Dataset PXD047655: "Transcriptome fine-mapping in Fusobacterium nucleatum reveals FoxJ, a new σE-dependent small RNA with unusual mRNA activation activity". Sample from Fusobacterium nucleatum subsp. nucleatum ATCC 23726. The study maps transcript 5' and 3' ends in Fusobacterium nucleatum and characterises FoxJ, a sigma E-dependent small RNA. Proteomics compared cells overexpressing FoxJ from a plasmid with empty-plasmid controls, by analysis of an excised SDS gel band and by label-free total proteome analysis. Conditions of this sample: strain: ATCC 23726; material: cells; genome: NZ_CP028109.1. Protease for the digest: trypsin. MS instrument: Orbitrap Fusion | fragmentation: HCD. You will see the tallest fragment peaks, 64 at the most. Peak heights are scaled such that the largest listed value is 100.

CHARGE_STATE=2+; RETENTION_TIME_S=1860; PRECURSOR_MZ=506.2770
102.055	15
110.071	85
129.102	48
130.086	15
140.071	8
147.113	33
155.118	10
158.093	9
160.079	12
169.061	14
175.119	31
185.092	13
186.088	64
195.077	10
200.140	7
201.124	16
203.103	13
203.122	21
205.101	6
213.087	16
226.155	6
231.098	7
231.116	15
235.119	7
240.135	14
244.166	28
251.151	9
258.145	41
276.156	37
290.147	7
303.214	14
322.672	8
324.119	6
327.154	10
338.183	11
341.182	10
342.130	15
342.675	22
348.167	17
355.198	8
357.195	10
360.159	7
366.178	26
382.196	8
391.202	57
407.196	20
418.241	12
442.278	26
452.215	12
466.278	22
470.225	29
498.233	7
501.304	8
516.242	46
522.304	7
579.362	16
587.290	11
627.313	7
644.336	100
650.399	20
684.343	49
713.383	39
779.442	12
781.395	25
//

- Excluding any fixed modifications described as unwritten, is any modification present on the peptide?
  Yes (deamidation on N5).

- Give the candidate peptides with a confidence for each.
  - ANLPN[+0.9840]KEPK (0.95)

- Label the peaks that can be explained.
  147.113: y1; 244.166: y2; 501.304: y4; 713.383: y6; 357.195: y6^2; 186.088: b2; 129.102: y1-H2O; 130.086: y1-NH3; 226.155: y2-H2O; 355.198: y3-H2O; 169.061: b2-NH3; 158.093: a2; 102.055: immonium E

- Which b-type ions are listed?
  b2.